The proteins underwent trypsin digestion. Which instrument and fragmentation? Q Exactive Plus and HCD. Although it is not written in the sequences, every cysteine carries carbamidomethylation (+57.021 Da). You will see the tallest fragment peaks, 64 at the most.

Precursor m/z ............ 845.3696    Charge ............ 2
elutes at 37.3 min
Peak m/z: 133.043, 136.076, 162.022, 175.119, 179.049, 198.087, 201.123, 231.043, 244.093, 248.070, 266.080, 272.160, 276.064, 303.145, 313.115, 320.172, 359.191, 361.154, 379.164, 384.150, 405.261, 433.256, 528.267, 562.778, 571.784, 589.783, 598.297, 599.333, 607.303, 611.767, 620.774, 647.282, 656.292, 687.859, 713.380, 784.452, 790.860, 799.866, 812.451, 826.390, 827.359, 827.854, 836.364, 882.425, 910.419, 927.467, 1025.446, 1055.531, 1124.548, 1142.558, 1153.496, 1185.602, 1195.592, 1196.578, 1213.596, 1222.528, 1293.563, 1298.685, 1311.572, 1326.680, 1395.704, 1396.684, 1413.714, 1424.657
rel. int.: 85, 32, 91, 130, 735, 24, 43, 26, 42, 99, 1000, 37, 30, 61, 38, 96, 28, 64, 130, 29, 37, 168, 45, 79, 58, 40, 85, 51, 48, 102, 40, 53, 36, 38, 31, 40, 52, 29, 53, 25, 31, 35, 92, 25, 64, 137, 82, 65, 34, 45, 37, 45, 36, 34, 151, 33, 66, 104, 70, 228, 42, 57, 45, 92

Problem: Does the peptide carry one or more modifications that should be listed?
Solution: Yes. Present: phosphorylation on S5.

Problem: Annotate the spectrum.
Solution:
266.080  y2
179.049  y1
1326.680  b12-H3PO4
433.256  b3
1213.596  b11-H3PO4
927.467  b8-H3PO4
379.164  y3
611.767  b10-H2O^2
248.070  y2-H2O
320.172  b2
836.364  precursor-H2O^2
1424.657  b12
133.043  immonium C(cam)
1025.446  b8
1311.572  b11
1293.563  b11-H2O
1055.531  b9-H3PO4
910.419  b7
361.154  y3-H2O
303.145  b2-NH3
571.784  b10-H3PO4^2
647.282  y6-H2O
599.333  b5-H3PO4
607.303  b11-H3PO4^2
528.267  b9-H3PO4^2
1142.558  b10-H3PO4
1413.714  b13-H3PO4
201.123  LS internal
244.093  DQ internal
620.774  b10^2
272.160  SAL internal
1153.496  b9
405.261  a3
656.292  b11^2
1222.528  b10-H2O
136.076  immonium Y
713.380  b6-H3PO4
359.191  SALS internal
882.425  a7

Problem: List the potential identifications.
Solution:
* YRLPS(ph)NVDQSALSC: 0.99

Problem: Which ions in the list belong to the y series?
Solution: y1, y2 and y3.